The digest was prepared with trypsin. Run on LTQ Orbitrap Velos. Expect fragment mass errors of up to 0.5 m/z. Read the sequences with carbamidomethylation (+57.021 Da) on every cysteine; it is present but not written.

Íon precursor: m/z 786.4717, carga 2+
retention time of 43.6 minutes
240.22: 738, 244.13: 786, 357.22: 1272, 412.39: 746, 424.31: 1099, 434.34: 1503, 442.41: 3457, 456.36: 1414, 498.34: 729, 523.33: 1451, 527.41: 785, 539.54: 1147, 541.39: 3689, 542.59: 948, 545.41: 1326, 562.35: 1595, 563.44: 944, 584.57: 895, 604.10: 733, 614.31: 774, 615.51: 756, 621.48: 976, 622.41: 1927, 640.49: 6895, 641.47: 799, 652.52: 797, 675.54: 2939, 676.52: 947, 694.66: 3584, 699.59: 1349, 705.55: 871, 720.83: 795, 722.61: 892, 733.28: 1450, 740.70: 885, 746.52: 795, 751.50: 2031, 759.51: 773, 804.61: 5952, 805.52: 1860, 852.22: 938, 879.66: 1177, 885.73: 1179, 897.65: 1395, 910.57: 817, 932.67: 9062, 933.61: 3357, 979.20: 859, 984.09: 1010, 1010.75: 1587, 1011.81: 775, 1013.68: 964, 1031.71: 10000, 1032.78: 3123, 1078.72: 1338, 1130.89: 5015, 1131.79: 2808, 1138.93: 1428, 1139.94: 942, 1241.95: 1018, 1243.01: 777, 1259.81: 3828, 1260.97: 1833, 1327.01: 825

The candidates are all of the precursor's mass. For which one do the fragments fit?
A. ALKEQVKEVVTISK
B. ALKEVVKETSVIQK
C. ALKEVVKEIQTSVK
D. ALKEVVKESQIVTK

(C)

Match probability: 99%
Peak identities: b4-H2O 424.31, y4 434.34, b4 442.41, b5 541.39, b5 isotope 542.59, y5-NH3 545.41, y5 562.35, y11-H2O 2+ 621.48, b6-H2O 622.41, b6 640.49, b6 isotope 641.47, y6 675.54, y6 isotope 676.52, y12 2+ 694.66, y7 804.61, y7 isotope 805.52, b8-H2O 879.66, b8 897.65, y8 932.67, y8 isotope 933.61, b9 1010.75, b9 isotope 1011.81, y9-H2O 1013.68, y9 1031.71, y9 isotope 1032.78, y10 1130.89, y10 isotope 1131.79, b10 1138.93, b10 isotope 1139.94, y11 1259.81, y11 isotope 1260.97, b12 1327.01